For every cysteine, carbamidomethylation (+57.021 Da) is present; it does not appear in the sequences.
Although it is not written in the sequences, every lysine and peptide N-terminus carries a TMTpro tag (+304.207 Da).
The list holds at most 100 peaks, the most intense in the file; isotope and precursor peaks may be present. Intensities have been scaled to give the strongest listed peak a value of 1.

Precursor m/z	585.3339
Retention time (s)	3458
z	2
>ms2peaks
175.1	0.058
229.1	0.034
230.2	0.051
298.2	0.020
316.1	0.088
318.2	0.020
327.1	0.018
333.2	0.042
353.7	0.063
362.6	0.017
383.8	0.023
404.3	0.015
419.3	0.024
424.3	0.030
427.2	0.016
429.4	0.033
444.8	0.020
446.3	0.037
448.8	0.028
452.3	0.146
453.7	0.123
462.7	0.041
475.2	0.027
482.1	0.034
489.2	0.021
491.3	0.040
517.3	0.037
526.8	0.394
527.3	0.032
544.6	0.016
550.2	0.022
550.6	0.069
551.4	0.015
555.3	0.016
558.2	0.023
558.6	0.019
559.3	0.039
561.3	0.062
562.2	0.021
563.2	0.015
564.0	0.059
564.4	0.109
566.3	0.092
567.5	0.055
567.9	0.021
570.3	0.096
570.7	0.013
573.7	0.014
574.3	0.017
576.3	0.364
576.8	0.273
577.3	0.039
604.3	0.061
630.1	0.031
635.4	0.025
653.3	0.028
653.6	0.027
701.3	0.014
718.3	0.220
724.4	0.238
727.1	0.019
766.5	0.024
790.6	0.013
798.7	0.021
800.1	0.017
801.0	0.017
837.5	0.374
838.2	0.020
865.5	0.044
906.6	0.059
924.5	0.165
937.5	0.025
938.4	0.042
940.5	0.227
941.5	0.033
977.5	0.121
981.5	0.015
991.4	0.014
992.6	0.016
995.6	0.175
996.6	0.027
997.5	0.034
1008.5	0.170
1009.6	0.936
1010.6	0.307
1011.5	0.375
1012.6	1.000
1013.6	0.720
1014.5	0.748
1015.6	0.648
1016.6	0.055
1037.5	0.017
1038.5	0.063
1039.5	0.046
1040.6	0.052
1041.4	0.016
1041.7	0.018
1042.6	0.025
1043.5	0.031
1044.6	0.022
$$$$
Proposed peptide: FNSALSAR, probability 99%
Modified residues: only the fixed ones | Monoisotopic mass: 1168.6525 Da | Intensity explained: 24% | Cleavages seen: 7 of 7 | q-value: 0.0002 | Order not fixed by the main ion series: none
Fragment matches: y1 = 175.1, y3 = 333.2, y4 = 446.3, y5 = 517.3, y6 = 604.3, y7 = 718.3, b1 = 452.3, b2 = 566.3, b3 = 653.3, b4 = 724.4, b5 = 837.5, b6 = 924.5, b7 = 995.6, y2-NH3 = 229.1, y3-NH3 = 316.1, y4-NH3 = 429.4, b3-H2O = 635.4, b6-H2O = 906.6, b7-H2O = 977.5, a1 = 424.3, parent-H2O++ = 576.3, b7 isotope = 996.6

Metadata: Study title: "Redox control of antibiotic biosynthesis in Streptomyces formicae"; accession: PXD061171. The analysed material came from Streptomyces formicae. Experimental condition: material: whole-cell biomass; medium: SFM agar; time: 5 days growth. Proteins were proteolysed with trypsin. The measurements used Orbitrap Eclipse as the mass spectrometer and CID for fragmentation. The fragment scans are low resolution (about ±0.5 m/z).